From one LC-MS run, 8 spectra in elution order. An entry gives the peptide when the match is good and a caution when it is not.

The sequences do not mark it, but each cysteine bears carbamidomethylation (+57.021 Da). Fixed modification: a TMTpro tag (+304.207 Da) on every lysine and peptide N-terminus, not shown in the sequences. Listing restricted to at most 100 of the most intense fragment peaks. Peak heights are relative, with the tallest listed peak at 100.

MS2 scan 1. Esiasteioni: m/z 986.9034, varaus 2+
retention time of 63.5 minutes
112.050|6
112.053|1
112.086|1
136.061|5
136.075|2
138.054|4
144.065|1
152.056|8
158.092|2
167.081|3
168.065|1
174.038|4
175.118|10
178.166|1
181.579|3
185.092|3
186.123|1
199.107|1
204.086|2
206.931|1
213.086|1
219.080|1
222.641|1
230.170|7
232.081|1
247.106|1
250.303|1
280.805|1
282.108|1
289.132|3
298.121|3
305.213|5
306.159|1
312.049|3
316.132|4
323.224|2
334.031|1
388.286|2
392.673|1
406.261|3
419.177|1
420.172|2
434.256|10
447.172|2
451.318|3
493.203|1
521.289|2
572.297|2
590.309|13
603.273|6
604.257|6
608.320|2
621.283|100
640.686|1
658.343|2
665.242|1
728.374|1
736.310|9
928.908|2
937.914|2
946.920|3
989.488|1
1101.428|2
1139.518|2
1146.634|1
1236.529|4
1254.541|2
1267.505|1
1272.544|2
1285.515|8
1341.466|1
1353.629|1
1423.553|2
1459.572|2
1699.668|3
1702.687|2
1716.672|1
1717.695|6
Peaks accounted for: 175.12 y1, 306.16 y2, 621.28 y5, 736.31 y6, 1101.43 y9, 1285.52 y11, 434.26 b1, 521.29 b2, 158.09 y1-17, 289.13 y2-17, 420.17 y3-17, 603.27 y5-18, 604.26 y5-17, 1267.51 y11-18, 590.31 b3-98, 1139.52 b8-98, 1254.54 b9-98, 406.26 a1, 937.91 precursor-98^2, 167.08 PS-18 internal, 185.09 PS internal, 213.09 DP internal, 219.08 SM internal, 298.12 PSM-18 internal, 316.13 PSM internal, 447.17 PSMM internal, 665.24 PSSYDD internal, 112.09 imm. R-17, 136.08 imm. Y, 305.21 intact tag
Interpretation: ESS[+79.9663]PSSYDDPSMMR, 85%; alternatively ESSPS[+79.9663]SYDDPSMMR, 10%
The peaks do not settle the modification site.

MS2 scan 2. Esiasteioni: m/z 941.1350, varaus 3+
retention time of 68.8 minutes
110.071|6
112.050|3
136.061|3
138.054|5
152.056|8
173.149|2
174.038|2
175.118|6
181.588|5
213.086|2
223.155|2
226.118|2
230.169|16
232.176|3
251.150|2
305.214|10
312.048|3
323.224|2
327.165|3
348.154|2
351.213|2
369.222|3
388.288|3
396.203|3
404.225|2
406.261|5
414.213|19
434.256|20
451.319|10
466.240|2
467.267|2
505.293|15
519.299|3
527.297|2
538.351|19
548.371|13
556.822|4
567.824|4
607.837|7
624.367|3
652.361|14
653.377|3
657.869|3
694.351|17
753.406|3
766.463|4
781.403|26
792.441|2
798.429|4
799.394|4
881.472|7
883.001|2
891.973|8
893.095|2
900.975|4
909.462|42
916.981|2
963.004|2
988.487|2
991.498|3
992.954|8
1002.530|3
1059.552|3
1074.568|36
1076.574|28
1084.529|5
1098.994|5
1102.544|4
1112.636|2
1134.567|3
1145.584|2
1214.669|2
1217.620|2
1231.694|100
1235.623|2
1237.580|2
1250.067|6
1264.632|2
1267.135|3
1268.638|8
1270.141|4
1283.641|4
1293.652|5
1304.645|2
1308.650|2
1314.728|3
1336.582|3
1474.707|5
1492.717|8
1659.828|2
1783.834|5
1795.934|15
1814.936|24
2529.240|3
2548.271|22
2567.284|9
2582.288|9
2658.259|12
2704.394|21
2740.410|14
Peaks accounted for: 451.32 y1, 538.35 y2, 653.38 y3, 766.46 y4, 519.30 y6^2, 567.82 y7^2, 1231.69 y8, 434.26 b1, 505.29 b2, 652.36 b3, 781.40 b4, 909.46 b5, 1134.57 b7, 1235.62 b8, 1214.67 y8-17, 607.84 y8-17^2, 1314.73 y9-98, 657.87 y9-98^2, 1145.58 y18-98^2, 1217.62 b8-18, 1304.65 b9-18, 1492.72 b11-98, 406.26 a1, 624.37 a3, 753.41 a4, 881.47 a5, 226.12 QP internal, 327.17 PQT internal, 348.15 AFE internal, 351.21 PPR internal, 466.24 PPRD internal, 694.35 PPRDLD internal, 305.21 intact tag
Interpretation: EAFEQPQTSST[+79.9663]PPRDLDSK, 95%

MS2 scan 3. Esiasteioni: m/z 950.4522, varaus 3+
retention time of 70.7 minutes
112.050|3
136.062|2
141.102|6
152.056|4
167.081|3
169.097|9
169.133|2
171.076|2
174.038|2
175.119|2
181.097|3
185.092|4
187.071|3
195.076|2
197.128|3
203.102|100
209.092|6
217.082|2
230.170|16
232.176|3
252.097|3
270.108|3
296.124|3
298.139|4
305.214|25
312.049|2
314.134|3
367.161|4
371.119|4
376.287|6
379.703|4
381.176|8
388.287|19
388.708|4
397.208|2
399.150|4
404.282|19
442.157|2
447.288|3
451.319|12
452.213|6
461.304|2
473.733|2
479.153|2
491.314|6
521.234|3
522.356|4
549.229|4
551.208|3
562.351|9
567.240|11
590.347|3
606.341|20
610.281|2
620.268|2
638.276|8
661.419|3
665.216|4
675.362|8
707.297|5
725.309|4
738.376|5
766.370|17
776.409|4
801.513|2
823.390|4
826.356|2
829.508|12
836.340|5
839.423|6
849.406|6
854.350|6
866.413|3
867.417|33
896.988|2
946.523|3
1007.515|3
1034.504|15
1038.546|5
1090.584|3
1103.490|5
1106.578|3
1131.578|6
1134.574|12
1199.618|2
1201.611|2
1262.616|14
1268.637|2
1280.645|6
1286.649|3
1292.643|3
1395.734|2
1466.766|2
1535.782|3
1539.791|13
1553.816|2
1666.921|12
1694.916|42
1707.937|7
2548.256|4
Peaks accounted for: 203.10 y2, 404.28 b1, 491.31 b2, 606.34 b3, 766.37 b4, 867.42 b5, 1134.57 b8, 896.99 b11^2, 946.52 b12^2, 185.09 y2-18, 314.13 y3-18, 849.41 b5-18, 1038.55 b14-98^2, 1131.58 b16-98^2, 376.29 a1, 738.38 a4, 839.42 a5, 1106.58 a8, 397.21 PAVE internal, 479.15 PVS[+79.9663]D internal, 661.42 VEK internal, 665.22 PVS[+79.9663]DAD internal, 829.51 PAVEK internal, 305.21 intact tag
Interpretation: VSDCTPAVEKPVS[+79.9663]DADASEPS, 98%

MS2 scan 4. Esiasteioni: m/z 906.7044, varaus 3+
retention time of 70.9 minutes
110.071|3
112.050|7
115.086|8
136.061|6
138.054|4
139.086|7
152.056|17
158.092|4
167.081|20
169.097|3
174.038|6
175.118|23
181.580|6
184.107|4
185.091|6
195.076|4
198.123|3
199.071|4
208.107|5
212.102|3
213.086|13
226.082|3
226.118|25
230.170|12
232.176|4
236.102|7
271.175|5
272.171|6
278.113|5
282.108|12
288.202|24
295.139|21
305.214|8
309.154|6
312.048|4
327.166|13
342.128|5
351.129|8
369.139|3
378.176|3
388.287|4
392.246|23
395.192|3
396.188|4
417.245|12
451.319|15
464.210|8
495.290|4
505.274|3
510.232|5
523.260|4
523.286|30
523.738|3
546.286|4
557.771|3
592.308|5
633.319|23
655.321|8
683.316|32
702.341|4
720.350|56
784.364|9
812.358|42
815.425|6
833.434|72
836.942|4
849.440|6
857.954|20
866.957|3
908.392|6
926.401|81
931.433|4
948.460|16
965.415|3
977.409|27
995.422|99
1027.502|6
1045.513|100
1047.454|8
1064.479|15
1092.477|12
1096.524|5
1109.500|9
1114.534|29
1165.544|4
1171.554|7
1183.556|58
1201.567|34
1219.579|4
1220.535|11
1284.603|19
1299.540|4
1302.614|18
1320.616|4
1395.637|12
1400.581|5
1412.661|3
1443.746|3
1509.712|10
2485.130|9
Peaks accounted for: 175.12 y1, 288.20 y2, 417.25 y3, 546.29 y4, 633.32 y5, 720.35 y6, 833.43 y7, 948.46 y8, 1045.51 y9, 523.26 y9^2, 1299.54 y11, 1400.58 y12, 392.25 b1, 523.29 b2, 683.32 b3, 812.36 b4, 926.40 b5, 158.09 y1-17, 271.18 y2-17, 702.34 y6-18, 815.43 y7-18, 931.43 y8-17, 1027.50 y9-18, 1114.53 y10-98, 557.77 y10-98^2, 1201.57 y11-98, 1302.61 y12-98, 505.27 b2-18, 908.39 b5-18, 995.42 b6-98, 1092.48 b7-98, 1220.54 b8-98, 495.29 a2, 655.32 a3, 784.36 a4, 185.09 PD-28 internal, 198.12 PQ-28 internal, 213.09 PD internal, 226.12 PQ internal, 309.15 PQT-18 internal, 327.17 PQT internal, 305.21 intact tag
Interpretation: SMCENS[+79.9663]PQTSS[+79.9663]PDLSSEELR, 99%

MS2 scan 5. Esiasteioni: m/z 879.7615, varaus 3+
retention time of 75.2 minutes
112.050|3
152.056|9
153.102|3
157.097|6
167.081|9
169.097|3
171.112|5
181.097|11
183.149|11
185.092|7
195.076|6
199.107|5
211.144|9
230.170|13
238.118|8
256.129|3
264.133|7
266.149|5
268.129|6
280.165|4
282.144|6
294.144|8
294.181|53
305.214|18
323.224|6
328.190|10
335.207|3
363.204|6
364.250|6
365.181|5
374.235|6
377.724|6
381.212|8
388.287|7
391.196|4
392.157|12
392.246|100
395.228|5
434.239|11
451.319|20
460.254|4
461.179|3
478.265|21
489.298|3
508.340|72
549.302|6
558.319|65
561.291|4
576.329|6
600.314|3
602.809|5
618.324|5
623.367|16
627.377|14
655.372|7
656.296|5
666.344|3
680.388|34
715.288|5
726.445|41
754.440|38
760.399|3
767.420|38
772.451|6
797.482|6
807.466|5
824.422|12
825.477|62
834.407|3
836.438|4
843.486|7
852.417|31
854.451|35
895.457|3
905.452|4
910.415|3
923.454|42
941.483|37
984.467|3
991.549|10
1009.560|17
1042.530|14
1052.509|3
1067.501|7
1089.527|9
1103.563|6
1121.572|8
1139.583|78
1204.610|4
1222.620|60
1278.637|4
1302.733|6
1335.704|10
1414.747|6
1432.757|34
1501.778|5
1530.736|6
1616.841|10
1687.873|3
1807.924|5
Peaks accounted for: 451.32 y1, 508.34 y2, 623.37 y3, 680.39 y4, 767.42 y5, 854.45 y6, 941.48 y7, 1042.53 y8, 1139.58 y9, 1530.74 y12, 392.25 b1, 489.30 b2, 656.30 b3, 852.42 b5, 923.45 b6, 836.44 y6-18, 1121.57 y9-18, 561.29 y9-18^2, 1222.62 y10-98, 1335.70 y11-98, 1432.76 y12-98, 760.40 y13-98^2, 1616.84 y14-98, 1687.87 y15-98, 558.32 b3-98, 655.37 b4-98, 754.44 b5-98, 834.41 b5-18, 825.48 b6-98, 1009.56 b8-98, 1089.53 b8-18, 364.25 a1, 824.42 a5, 895.46 a6, 157.10 PS-28 internal, 167.08 PS-18 internal, 169.10 AP internal, 171.11 VA internal, 181.10 PT-18 internal, 183.15 PL-28 internal, 185.09 PS internal, 199.11 PT internal, 211.14 PL internal, 238.12 APS-18 internal, 256.13 APS internal, 264.13 PSP-18 internal, 282.14 PSP internal, 392.16 PLT[+79.9663] internal, 395.23 PSPL internal, 461.18 PS[+79.9663]PV internal, 549.30 PVAPSP internal, 305.21 intact tag
Interpretation: SPS[+79.9663]PVAPSPLT[+79.9663]PTSSSGDGK, 99%

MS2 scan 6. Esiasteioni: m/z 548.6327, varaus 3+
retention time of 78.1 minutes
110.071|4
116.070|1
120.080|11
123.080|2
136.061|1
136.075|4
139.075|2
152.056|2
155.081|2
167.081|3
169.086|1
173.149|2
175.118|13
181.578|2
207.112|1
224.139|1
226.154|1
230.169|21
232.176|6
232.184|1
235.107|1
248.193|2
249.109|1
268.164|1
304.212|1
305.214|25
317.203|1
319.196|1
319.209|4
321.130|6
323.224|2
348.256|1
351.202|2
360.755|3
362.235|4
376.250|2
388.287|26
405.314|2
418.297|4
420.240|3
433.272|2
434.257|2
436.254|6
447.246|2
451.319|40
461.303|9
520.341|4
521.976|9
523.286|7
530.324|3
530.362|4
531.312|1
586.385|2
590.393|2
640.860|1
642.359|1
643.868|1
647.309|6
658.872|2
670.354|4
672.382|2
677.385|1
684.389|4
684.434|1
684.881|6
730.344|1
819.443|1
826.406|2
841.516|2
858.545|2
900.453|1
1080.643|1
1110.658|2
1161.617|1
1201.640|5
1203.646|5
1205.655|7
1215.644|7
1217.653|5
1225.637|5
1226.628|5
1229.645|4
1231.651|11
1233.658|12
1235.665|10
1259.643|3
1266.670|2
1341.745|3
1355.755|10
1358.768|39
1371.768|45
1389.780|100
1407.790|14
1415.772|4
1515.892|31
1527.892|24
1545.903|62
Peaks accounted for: 175.12 y1, 304.21 y2^2, 360.76 y3^2, 436.25 b1, 523.29 b2, 670.35 b3, 590.39 y2-17, 1110.66 y7-98, 826.41 b5-98, 642.36 a3, 120.08 imm. F, 305.21 intact tag
Interpretation: MSFS[+79.9663]SLKR, 45%; alternatively MSFSS[+79.9663]LKR, 40%
The peaks do not settle the modification site.

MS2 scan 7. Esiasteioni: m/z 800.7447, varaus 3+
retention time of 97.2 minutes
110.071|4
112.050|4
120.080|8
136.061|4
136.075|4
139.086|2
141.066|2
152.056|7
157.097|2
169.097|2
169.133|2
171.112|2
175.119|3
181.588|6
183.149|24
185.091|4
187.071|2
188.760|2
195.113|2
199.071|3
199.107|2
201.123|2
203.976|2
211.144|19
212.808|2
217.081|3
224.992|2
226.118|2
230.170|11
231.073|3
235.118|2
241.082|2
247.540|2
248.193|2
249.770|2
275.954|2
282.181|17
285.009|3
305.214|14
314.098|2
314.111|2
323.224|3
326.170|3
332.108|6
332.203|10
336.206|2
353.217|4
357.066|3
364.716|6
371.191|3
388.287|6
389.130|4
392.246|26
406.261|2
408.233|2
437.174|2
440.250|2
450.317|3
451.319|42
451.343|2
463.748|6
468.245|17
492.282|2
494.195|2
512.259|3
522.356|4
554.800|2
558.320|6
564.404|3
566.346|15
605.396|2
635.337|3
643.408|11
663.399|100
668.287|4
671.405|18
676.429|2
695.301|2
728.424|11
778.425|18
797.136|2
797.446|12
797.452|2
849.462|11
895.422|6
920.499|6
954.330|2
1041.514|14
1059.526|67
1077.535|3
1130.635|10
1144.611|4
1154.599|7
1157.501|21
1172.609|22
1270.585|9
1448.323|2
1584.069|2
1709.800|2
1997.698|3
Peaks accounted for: 451.32 y1, 566.35 y2, 663.40 y3, 332.20 y3^2, 778.43 y4, 849.46 y5, 920.50 y6, 1130.64 y8, 392.25 b1, 1157.50 b8, 1270.59 b9, 558.32 b3-98, 671.41 b4-98, 728.42 b5-98, 895.42 b6-18, 1059.53 b8-98, 1172.61 b9-98, 171.11 LG internal, 183.15 LP-28 internal, 187.07 AD internal, 199.07 SE-18 internal, 211.14 LP internal, 217.08 SE internal, 282.18 PLA internal, 314.10 SED-18 internal, 326.17 DLP internal, 332.11 SED internal, 353.22 PLAA internal, 371.19 LAAD internal, 389.13 GSED internal, 468.25 PLAAD internal, 305.21 intact tag
Interpretation: SPS[+79.9663]LGSEDLPLAADPDK, 98%

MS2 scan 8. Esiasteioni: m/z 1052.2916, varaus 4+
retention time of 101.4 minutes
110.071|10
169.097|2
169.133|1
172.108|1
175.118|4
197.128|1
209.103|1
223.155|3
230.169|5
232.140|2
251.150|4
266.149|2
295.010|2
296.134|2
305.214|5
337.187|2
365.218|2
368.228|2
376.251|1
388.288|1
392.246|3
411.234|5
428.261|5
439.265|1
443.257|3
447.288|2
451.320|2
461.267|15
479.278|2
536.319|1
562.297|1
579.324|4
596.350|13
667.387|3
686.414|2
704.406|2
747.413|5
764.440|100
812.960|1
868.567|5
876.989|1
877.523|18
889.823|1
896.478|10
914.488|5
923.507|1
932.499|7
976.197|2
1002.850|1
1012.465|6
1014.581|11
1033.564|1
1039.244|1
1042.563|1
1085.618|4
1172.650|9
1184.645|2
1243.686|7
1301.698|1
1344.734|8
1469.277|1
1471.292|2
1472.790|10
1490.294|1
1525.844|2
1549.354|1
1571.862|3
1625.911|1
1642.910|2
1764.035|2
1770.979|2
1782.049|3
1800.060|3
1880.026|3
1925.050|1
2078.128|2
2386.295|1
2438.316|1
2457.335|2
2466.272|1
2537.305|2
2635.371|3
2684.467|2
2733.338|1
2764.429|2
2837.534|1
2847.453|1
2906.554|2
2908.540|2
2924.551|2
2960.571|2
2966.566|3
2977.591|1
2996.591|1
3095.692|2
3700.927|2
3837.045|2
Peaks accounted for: 175.12 y1, 232.14 y2, 428.26 y4, 596.35 y6, 667.39 y7, 764.44 y8, 877.52 y9, 439.27 y9^2, 1014.58 y10, 1085.62 y11, 1172.65 y12, 1243.69 y13, 1344.73 y14, 1472.79 y15, 1571.86 y16, 1642.91 y17, 392.25 b1, 1012.47 b6, 411.23 y4-17, 579.32 y6-17, 747.41 y8-17, 461.27 b2-98, 914.49 b6-98, 1880.03 b11-98, 2078.13 b13-98, 2466.27 b16-98, 2537.31 b17-98, 2764.43 b19-98, 169.10 PA internal, 169.13 PV-28 internal, 197.13 PV internal, 209.10 AH internal, 223.16 HL-28 internal, 251.15 HL internal, 266.15 PAP internal, 296.13 SAH internal, 337.19 PAPA internal, 365.22 PAPV internal, 110.07 imm. H, 305.21 intact tag
Interpretation: SS[+79.9663]PQLDPLRKS[+79.9663]PTMEQAVQTASAHLPAPAPVGR, 60%; alternatively SS[+79.9663]PQLDPLRKSPT[+79.9663]MEQAVQTASAHLPAPAPVGR, 15%; alternatively SSPQLDPLRKS[+79.9663]PT[+79.9663]MEQAVQTASAHLPAPAPVGR, 15%
The peaks do not settle the modification site.

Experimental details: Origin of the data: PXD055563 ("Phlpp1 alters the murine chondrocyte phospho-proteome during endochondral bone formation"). The biological source of the sample is Mus musculus. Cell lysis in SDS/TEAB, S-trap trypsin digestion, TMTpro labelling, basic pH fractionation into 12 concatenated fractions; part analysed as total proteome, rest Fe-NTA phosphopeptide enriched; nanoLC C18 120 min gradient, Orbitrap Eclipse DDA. Sample conditions: material: chondrocytes; extract: phosphopeptide enriched (Fe-NTA); fraction: 01. Enzyme: trypsin.